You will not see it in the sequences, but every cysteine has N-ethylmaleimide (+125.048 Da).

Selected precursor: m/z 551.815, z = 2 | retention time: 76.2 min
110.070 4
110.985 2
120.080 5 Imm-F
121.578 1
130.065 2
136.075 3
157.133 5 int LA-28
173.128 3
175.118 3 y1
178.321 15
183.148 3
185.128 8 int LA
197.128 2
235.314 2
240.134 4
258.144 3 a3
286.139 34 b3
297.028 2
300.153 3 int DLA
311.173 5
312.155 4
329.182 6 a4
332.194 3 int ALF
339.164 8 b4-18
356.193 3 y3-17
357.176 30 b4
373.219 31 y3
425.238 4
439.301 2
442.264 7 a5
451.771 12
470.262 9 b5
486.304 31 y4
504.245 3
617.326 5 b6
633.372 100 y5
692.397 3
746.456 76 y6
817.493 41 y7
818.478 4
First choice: GDLALFLPTR - 0.99
Mods: none
Monoisotopic mass: 1101.6182 Da
Matched intensity: 84%
Neutral mass: 1101.615 Da
Order not shown by the fragments: G1-L3, P8-T9

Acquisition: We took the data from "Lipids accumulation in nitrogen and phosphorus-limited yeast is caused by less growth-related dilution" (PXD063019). Species in the dataset: Yarrowia lipolytica and Rhodotorula toruloides. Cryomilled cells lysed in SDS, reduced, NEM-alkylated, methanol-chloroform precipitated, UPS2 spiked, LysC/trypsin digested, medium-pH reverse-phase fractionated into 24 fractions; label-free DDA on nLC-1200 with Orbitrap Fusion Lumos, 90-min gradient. Sample conditions: strain: IFO0880; material: cells; method: label-free data-dependent acquisition, Orbitrap Fusion Lumos. Cleaved with trypsin. Note that fragmentation was by HCD.